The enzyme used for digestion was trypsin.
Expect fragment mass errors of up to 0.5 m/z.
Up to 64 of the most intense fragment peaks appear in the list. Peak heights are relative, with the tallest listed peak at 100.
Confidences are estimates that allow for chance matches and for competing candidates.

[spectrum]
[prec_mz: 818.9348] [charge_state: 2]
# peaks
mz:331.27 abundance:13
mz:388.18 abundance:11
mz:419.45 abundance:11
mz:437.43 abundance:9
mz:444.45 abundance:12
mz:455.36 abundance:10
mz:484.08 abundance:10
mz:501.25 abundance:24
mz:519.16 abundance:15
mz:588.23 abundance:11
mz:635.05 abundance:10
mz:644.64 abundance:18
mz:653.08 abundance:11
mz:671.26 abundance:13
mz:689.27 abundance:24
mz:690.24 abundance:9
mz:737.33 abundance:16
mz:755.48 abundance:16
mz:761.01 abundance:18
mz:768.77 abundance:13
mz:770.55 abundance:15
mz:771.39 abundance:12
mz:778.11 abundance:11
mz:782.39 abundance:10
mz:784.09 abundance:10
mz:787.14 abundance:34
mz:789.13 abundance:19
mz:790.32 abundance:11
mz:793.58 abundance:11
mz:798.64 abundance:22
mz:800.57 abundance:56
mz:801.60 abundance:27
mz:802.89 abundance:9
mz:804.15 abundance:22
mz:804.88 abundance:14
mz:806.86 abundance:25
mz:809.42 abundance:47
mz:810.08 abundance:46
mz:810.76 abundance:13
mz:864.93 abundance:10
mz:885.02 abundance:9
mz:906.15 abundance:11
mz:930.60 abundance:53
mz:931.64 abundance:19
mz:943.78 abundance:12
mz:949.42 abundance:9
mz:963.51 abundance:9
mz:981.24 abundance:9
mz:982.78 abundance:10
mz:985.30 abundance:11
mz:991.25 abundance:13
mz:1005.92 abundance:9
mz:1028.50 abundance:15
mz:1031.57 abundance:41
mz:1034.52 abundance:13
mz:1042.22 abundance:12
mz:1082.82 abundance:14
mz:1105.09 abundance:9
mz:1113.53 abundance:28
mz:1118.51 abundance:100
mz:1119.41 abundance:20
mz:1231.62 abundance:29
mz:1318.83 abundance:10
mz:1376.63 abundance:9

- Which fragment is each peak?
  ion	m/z
y3 +AIK	331.27
y8	930.60
y9 +T	1031.57
y10 +S	1118.51
y11 +I	1231.62
y12 +S	1318.83
b6	519.16
b9 +STP	804.15
b7-H2O	588.23
b8-H2O	689.27
b11-H2O	1028.50
p-H2O^2+	810.08
b8-H2O isotope	690.24
y8 isotope	931.64
y10 isotope	1119.41

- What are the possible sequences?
  M[Oxidation]GGGSISTPIEFIAIK
Match probability: 99%
Other candidates: -

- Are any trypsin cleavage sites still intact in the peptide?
  No missed cleavages.